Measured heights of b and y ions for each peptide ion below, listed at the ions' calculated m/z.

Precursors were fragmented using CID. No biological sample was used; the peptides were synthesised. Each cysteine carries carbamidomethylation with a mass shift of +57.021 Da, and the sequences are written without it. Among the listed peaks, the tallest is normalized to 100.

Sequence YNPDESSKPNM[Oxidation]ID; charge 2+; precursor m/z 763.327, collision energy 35
247.13 1 y2
278.11 5 b2
490.19 1 b4
508.21 1 y4
518.73 3 y9²⁺
566.75 2 b10²⁺
605.26 16 y5
619.24 7 b5
624.77 100 y11²⁺
640.27 6 b11²⁺
681.80 4 y12²⁺
696.81 24 b12²⁺
706.27 8 b6
733.35 8 y6
793.30 2 b7
820.39 4 y7
907.42 9 y8
921.39 13 b8
1036.46 4 y9
1151.49 2 y10
1248.54 23 y11
1279.53 2 b11

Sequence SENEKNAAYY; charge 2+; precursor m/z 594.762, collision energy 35
182.08 17 y1
217.08 4 b2
345.14 50 y2
351.66 1 b6²⁺
387.17 2 b7²⁺
416.18 4 y3
422.69 4 b8²⁺
460.17 17 b4
486.72 20 y8²⁺
487.22 8 y4
504.23 100 b9²⁺
551.25 2 y9²⁺
702.31 2 b6
729.36 6 y6
773.34 11 b7
844.38 77 b8
858.40 7 y7
972.44 13 y8
1007.44 59 b9

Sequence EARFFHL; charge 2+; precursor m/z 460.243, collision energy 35
201.09 2 b2
269.16 7 y2
357.19 2 b3
360.20 1 y5²⁺
394.70 100 b6²⁺
395.72 25 y6²⁺
416.23 11 y3
504.26 1 b4
563.30 2 y4
651.32 14 b5
788.38 6 b6

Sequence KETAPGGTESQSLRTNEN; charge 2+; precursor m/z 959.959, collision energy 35
359.19 4 b3
430.23 21 b4
477.19 3 y4
527.28 2 b5
584.30 2 b6
587.27 20 b12²⁺
633.30 14 y5
641.33 2 b7
721.87 4 b14²⁺
742.37 4 b8
745.35 66 y14²⁺
746.38 13 y6
772.39 11 b15²⁺
780.87 15 y15²⁺
829.41 20 b16²⁺
831.39 19 y16²⁺
833.41 16 y7
871.42 19 b9
893.93 62 b17²⁺
895.91 11 y17²⁺
1048.50 29 y9
1086.51 8 b11
1173.54 2 b12
1177.54 9 y10
1278.59 7 y11
1286.62 9 b13
1335.61 9 y12
1392.64 10 y13
1442.72 3 b14
1489.69 100 y14
1543.77 5 b15
1560.72 10 y15
1661.77 7 y16
1790.82 2 y17

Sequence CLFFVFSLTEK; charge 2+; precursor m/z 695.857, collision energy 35
274.12 23 b2
276.16 2 y2
377.20 12 y3
421.19 51 b3
490.29 8 y4
559.30 5 y9²⁺
568.26 15 b4
577.32 26 y5
615.84 1 y10²⁺
667.33 44 b5
724.39 72 y6
814.40 14 b6
823.46 46 y7
901.43 6 b7
970.52 75 y8
1014.51 5 b8
1115.56 2 b9
1117.59 100 y9
1230.68 1 y10
1244.60 1 b10

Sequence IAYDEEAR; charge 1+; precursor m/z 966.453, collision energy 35
375.20 16 y3
463.22 3 b4
504.24 100 y4
592.26 2 b5
619.27 9 y5
721.30 3 b6
782.33 12 y6
792.34 5 b7
853.37 5 y7

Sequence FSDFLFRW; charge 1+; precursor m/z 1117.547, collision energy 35
350.13 3 b3
361.20 1 y2
497.20 3 b4
508.27 2 y3
610.29 4 b5
621.35 3 y4
757.36 3 b6
768.42 100 y5
883.45 6 y6
913.46 18 b7

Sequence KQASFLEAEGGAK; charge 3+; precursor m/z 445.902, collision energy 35
147.11 1 y1
218.15 2 y2
231.12 1 y5²⁺
266.64 13 y6²⁺
275.17 5 y3
328.20 3 b3
331.16 22 y7²⁺
332.19 40 y4
338.19 42 b6²⁺
387.70 30 y8²⁺
402.72 86 b7²⁺
415.23 6 b4
438.23 34 b8²⁺
461.24 39 y5
502.76 32 b9²⁺
504.75 4 y10²⁺
531.27 6 b10²⁺
532.27 100 y6
540.27 3 y11²⁺
559.78 3 b11²⁺
562.30 79 b5
595.30 5 b12²⁺
604.30 16 y12²⁺
661.32 84 y7
675.38 38 b6
774.40 2 y8
804.43 11 b7
875.46 2 b8

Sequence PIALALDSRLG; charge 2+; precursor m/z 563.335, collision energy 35
189.12 3 y2
211.14 19 b2
274.15 2 y5²⁺
282.18 36 b3
345.22 6 y3
395.27 27 b4
432.26 49 y4
458.27 1 y9²⁺
466.30 41 b5
469.28 100 b9²⁺
514.81 3 y10²⁺
525.82 37 b10²⁺
547.28 47 y5
579.39 17 b6
660.37 67 y6
694.41 26 b7
731.40 83 y7
781.45 4 b8
844.49 32 y8
915.53 87 y9
937.55 21 b9
1028.61 4 y10